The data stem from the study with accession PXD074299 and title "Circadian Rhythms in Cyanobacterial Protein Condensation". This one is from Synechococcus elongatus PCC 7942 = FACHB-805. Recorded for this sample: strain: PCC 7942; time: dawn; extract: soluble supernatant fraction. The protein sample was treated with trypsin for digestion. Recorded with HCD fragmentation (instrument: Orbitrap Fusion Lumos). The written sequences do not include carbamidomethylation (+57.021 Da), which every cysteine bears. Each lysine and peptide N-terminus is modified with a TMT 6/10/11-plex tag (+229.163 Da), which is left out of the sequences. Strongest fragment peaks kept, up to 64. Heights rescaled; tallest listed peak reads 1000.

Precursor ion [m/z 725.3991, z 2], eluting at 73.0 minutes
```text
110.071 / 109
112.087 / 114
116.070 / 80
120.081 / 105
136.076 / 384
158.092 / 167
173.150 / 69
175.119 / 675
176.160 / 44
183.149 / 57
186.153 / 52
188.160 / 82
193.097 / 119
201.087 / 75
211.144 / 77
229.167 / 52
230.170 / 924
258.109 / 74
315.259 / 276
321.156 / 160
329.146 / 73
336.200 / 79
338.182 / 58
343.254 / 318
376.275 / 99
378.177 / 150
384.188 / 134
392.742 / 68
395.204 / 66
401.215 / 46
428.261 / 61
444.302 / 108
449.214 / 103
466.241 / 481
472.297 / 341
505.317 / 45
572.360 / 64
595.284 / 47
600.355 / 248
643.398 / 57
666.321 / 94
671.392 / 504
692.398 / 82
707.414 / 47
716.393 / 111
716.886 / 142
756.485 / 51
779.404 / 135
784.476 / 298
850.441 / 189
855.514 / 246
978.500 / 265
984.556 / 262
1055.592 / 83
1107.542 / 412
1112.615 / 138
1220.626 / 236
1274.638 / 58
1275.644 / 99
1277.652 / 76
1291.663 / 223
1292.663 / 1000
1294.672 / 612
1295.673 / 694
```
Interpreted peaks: y1 +R = 175.119 | y2 +Y = 338.182 | y3 +G = 395.204 | y4 +A = 466.241 | y5 +E = 595.284 | y6 +A = 666.321 | y7 +I = 779.404 | y8 +A = 850.441 | y9 +Q = 978.500 | y10 +E = 1107.542 | b1 +L = 343.254 | b2 +E = 472.297 | b3 +Q = 600.355 | b4 +A = 671.392 | b5 +I = 784.476 | b6 +A = 855.514 | b7 +E = 984.556 | b8 +A = 1055.592 | b9 +G = 1112.615 | y1-NH3 = 158.092 | y2-NH3 = 321.156 | y3-NH3 = 378.177 | y4-NH3 = 449.214 | a1 = 315.259 | a2 = 444.302 | a3 = 572.360 | a4 = 643.398 | a5 = 756.485 | p-H2O²⁺ = 716.393 | p-NH3²⁺ = 716.886 | int. AE = 201.087 | int. EQ = 258.109 | int. EQA = 329.146 | immonium R-NH3 = 112.087 | immonium Y = 136.076 | tag ion = 230.170
Potential peptides: {"LEQAIAEAGYR": "firm"}
Mods: only the fixed ones; Calculated monoisotopic mass: 1448.7826 Da; Precursor mass error: +0.7 ppm; Backbone bonds with an ion: 10 of 10